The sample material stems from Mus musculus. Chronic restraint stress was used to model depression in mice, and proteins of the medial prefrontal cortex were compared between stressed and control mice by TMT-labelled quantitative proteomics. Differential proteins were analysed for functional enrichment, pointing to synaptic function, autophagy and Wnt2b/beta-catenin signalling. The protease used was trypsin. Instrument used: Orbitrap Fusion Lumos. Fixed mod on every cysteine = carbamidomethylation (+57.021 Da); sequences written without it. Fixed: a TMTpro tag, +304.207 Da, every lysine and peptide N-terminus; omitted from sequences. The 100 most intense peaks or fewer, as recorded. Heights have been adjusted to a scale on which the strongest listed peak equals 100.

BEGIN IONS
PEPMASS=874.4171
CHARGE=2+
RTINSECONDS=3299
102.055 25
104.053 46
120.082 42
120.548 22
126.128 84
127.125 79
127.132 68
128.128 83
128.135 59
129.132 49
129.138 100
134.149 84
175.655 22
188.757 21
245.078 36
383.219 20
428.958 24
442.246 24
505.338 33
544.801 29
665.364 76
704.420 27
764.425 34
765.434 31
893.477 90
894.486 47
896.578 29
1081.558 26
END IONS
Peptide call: TVCVEMGDVESAF
P(correct): 0.90
Not ruled out: none close
Modified residues: only the fixed ones
Error: +3.9 ppm
Matched intensity: 79%
Backbone bonds with an ion: 4 of 12
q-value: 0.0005
Protein: 4-trimethylaminobutyraldehyde dehydrogenase (Aldh9a1, Q9JLJ2)
Residues: 482-494
Taxon: Mus musculus
Residues whose order the peaks leave open: T1-V2, M6-F13
Peak assignments: 505.338 b2 +TV, 665.364 b3 +C, 764.425 b4 +V, 893.477 b5 +E, 102.055 imm E, 104.053 imm M, 120.082 imm F, 126.128 tag reporter, 127.125 tag reporter, 127.132 tag reporter, 128.128 tag reporter, 128.135 tag reporter, 129.132 tag reporter, 129.138 tag reporter, 134.149 tag reporter, 765.434 b4 isotope, 894.486 b5 isotope